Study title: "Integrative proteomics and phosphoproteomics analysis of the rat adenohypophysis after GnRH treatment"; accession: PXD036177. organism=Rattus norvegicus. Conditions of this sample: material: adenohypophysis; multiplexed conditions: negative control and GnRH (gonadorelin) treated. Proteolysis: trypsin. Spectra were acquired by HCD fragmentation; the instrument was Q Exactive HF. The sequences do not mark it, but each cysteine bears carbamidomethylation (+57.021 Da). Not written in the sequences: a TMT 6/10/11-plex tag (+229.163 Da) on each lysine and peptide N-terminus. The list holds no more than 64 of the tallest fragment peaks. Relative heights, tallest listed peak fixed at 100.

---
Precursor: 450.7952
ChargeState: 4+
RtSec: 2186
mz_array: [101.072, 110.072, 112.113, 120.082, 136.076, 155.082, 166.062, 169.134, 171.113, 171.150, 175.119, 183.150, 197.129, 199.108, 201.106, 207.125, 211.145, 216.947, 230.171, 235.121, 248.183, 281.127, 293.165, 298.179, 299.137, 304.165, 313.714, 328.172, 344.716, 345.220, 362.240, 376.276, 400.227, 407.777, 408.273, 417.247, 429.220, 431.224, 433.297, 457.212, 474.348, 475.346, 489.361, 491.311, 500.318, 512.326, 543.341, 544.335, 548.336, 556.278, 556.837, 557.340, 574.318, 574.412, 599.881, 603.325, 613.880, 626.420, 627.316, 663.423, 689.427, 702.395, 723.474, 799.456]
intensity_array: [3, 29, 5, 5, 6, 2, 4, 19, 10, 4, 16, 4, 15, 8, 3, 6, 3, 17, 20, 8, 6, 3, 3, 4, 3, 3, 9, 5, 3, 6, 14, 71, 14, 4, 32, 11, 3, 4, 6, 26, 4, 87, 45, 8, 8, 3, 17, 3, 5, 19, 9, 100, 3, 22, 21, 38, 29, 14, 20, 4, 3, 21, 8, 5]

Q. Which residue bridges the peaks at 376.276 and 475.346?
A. Taking the difference yields 99.070, in agreement with valine (V), residue mass 99.068.

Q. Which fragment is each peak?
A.
376.276,y1 +K
475.346,y2 +V
574.412,y3 +V
408.273,b3++ +DLK
500.318,b5++ +PS
557.340,b6++ +N
613.880,b7++ +I
663.423,b8++ +V
491.311,b5-H2O++
548.336,b6-H2O++
281.127,internal PSN-H2O
299.137,internal PSN
230.171,tag ion

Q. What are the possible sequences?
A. DLKPSNIVVK - 99%

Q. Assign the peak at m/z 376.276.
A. m/z 376.276 is assigned as y1, that is, the last residue (K), charge 1+.

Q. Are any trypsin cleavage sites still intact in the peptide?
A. Zero missed sites.